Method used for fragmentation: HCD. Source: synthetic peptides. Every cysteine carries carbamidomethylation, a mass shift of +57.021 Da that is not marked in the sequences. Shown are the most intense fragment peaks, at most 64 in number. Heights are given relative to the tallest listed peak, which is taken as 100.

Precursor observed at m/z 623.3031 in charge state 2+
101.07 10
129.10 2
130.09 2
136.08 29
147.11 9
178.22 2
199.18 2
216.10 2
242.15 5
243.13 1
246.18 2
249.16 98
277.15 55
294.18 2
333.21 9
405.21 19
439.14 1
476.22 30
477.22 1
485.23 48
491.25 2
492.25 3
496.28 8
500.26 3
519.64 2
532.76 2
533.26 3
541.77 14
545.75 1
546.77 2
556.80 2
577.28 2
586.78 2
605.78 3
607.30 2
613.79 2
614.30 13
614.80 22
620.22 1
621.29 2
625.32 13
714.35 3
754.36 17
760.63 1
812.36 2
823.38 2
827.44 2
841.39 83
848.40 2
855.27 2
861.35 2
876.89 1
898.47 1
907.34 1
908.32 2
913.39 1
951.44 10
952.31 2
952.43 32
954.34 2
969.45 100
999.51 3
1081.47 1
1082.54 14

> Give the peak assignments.
  101.07 imm Q
  129.10 y_1-H2O
  130.09 y_1-NH3
  136.08 imm Y
  147.11 y_1
  216.10 int. QS
  242.15 int. LQ
  246.18 y_2
  249.16 a_2
  277.15 b_2
  333.21 y_3
  405.21 b_3
  476.22 y_8-H2O++
  485.23 y_8++
  492.25 b_4
  496.28 y_4
  532.76 y_9-H2O++
  541.77 y_9++
  607.30 y_5-H2O
  614.30 prec-H2O++
  621.29 b_5
  625.32 y_5
  754.36 y_6
  823.38 y_7-H2O
  841.39 y_7
  913.39 b_7
  951.44 y_8-H2O
  952.43 y_8-NH3
  969.45 y_8
  1081.47 b_9-H2O
  1082.54 y_9

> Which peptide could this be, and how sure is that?
YLQSEEYSVK
Certainty: 99%